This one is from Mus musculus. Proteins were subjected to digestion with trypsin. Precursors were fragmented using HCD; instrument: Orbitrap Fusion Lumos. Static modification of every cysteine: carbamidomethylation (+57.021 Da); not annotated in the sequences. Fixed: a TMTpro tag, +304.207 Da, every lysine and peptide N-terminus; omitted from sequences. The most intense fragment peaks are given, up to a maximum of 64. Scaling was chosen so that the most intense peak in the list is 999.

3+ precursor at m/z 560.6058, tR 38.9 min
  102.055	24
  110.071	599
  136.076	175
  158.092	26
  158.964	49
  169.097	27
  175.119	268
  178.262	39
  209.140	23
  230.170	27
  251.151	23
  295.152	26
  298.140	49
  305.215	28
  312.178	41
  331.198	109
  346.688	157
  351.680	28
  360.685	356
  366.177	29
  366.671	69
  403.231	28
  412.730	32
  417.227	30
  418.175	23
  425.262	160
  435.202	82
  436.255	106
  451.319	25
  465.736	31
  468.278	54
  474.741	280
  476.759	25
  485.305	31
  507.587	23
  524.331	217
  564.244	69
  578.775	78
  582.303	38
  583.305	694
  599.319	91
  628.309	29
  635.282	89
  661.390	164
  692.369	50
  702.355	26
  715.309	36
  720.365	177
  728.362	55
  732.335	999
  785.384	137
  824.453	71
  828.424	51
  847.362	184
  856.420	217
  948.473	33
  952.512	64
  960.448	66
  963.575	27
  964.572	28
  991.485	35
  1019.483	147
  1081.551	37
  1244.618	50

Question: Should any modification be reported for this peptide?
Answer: Modifications to report: none.

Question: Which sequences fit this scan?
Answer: YDHLDPAEMER
Certainty: 0.99

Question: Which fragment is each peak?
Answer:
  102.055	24 immonium E
  110.071	599 immonium H
  136.076	175 immonium Y
  158.092	26 y1-NH3
  158.964	49 ?
  169.097	27 int PA
  175.119	268 y1
  178.262	39 ?
  209.140	23 ?
  230.170	27 ?
  251.151	23 int HL
  295.152	26 ?
  298.140	49 int PAE
  305.215	28 tag ion
  312.178	41 ?
  331.198	109 ?
  346.688	157 ?
  351.680	28 b3-H2O++
  360.685	356 b3++
  366.177	29 int DHL
  366.671	69 y6++
  403.231	28 ?
  412.730	32 ?
  417.227	30 b4++
  418.175	23 y3-NH3
  425.262	160 ?
  435.202	82 y3
  436.255	106 ?
  451.319	25 ?
  465.736	31 b5-H2O++
  468.278	54 b1
  474.741	280 b5++
  476.759	25 ?
  485.305	31 ?
  507.587	23 ?
  524.331	217 ?
  564.244	69 y4
  578.775	78 ?
  582.303	38 ?
  583.305	694 b2
  599.319	91 ?
  628.309	29 ?
  635.282	89 y5
  661.390	164 ?
  692.369	50 a3
  702.355	26 b3-H2O
  715.309	36 y6-NH3
  720.365	177 b3
  728.362	55 ?
  732.335	999 y6
  785.384	137 ?
  824.453	71 ?
  828.424	51 ?
  847.362	184 y7
  856.420	217 ?
  948.473	33 b5
  952.512	64 ?
  960.448	66 y8
  963.575	27 ?
  964.572	28 ?
  991.485	35 ?
  1019.483	147 ?
  1081.551	37 ?
  1244.618	50 ?

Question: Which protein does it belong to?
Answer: Heat shock 70 kDa protein 4L (Hspa4l, P48722), residues 726 to 736.

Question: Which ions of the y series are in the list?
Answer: y1, y3, y4, y5, y6, y7 and y8.

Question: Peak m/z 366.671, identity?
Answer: mz=366.671; ion=y6++; description=the last 6 residues (PAEMER), charge 2+

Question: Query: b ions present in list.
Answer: b1, b2, b3, b4 and b5.